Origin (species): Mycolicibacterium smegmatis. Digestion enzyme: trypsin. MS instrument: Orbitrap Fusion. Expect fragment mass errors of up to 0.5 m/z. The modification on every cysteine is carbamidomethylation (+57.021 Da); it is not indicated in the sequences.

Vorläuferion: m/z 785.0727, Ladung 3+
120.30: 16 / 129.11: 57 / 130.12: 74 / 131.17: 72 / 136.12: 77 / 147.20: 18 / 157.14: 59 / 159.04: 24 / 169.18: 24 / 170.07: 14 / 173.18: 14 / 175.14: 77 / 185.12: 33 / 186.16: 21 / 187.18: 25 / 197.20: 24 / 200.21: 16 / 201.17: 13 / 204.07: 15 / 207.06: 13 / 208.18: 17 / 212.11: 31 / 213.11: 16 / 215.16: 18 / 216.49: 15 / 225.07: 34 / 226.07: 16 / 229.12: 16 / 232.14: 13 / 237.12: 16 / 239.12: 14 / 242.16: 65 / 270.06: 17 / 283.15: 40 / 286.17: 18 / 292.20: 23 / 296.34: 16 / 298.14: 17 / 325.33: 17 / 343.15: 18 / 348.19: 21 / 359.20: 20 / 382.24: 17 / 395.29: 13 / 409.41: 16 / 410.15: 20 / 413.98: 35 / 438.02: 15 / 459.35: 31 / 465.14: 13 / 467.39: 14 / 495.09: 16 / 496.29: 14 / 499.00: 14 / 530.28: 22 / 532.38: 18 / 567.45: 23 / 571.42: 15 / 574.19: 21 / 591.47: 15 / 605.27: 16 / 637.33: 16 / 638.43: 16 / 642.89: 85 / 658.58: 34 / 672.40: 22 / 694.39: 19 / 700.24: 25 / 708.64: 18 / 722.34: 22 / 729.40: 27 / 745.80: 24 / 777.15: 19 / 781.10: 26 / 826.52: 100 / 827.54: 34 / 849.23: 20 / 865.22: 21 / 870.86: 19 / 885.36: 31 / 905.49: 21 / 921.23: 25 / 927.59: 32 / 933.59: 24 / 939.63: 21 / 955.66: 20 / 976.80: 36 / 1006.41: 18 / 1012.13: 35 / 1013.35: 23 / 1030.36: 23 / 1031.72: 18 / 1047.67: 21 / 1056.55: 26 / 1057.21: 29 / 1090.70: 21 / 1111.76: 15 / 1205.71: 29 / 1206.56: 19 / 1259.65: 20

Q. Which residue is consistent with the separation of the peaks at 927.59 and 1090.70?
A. The match is tyrosine (Y): gap 163.11, residue mass 163.06.

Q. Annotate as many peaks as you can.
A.
- imm Y, 136.12
- y1-H2O, 157.14
- y1, 175.14
- b2, 242.16
- y2-H2O, 286.17
- b3, 343.15
- y7++, 413.98
- y4, 530.28
- y5 or y11-H2O++, 658.58
- y6, 729.40
- y7, 826.52
- y7 isotope, 827.54
- y8, 927.59
- y16++, 955.66
- y18++, 1056.55
- y9, 1090.70
- y10, 1205.71
- y10 isotope, 1206.56

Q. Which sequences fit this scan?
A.
#1 LQTTYQIDGKDYTPAQLLER - 99%

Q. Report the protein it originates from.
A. Macrolide-transport ATP-binding protein abc transporter (MSMEG_3768, A0QYS4), residues 376 to 395; the same sequence is also encoded elsewhere (other genes: 1).

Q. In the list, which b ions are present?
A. b2 and b3.